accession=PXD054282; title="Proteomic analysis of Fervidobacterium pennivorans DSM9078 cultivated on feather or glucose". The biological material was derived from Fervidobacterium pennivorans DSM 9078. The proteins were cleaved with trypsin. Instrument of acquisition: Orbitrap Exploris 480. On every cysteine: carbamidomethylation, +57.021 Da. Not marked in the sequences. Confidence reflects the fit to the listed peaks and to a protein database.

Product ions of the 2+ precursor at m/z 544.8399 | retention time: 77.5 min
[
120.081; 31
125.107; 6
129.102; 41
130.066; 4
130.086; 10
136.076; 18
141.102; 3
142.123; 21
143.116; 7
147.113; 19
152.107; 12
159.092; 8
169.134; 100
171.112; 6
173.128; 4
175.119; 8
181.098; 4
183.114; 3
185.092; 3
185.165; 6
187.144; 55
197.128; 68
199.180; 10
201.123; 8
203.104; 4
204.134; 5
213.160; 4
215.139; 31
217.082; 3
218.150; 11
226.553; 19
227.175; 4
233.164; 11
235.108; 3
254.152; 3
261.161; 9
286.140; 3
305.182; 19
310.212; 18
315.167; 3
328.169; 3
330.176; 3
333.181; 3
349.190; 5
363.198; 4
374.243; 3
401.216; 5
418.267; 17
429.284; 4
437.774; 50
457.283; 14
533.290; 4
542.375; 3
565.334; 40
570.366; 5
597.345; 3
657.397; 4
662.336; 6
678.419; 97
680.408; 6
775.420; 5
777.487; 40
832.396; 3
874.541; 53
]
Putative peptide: LTPVIFLSAK (99%)
Monoisotopic mass: 1087.6641 Da; Precursor mass error: +1.0 ppm; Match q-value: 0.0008; Source protein: Response regulator with CheY-like receiver domain and winged-helix DNA-binding domain (Ferpe_0080, H9U9P9); Location: 77-86; Order taken from the database: L1-T2
Marked peaks:
[
120.081; 31 "immonium F"
125.107; 6 "?"
129.102; 41 "y1-18"
130.066; 4 "?"
130.086; 10 "y1-17"
136.076; 18 "?"
141.102; 3 "?"
142.123; 21 "?"
143.116; 7 "?"
147.113; 19 "y1"
152.107; 12 "?"
159.092; 8 "?"
169.134; 100 "?"
171.112; 6 "?"
173.128; 4 "?"
175.119; 8 "?"
181.098; 4 "?"
183.114; 3 "?"
185.092; 3 "?"
185.165; 6 "VI-28 internal"
187.144; 55 "a2"
197.128; 68 "b2-18"
199.180; 10 "?"
201.123; 8 "y2-17"
203.104; 4 "?"
204.134; 5 "?"
213.160; 4 "VI internal"
215.139; 31 "b2"
217.082; 3 "?"
218.150; 11 "y2"
226.553; 19 "?"
227.175; 4 "?"
233.164; 11 "IF-28 internal"
235.108; 3 "?"
254.152; 3 "?"
261.161; 9 "IF internal"
286.140; 3 "?"
305.182; 19 "y3"
310.212; 18 "PVI internal"
315.167; 3 "?"
328.169; 3 "?"
330.176; 3 "?"
333.181; 3 "?"
349.190; 5 "?"
363.198; 4 "?"
374.243; 3 "IFL internal"
401.216; 5 "?"
418.267; 17 "y4"
429.284; 4 "?"
437.774; 50 "y8(2+)"
457.283; 14 "PVIF internal"
533.290; 4 "?"
542.375; 3 "?"
565.334; 40 "y5"
570.366; 5 "PVIFL internal"
597.345; 3 "?"
657.397; 4 "PVIFLS internal"
662.336; 6 "?"
678.419; 97 "y6"
680.408; 6 "?"
775.420; 5 "?"
777.487; 40 "y7"
832.396; 3 "?"
874.541; 53 "y8"
]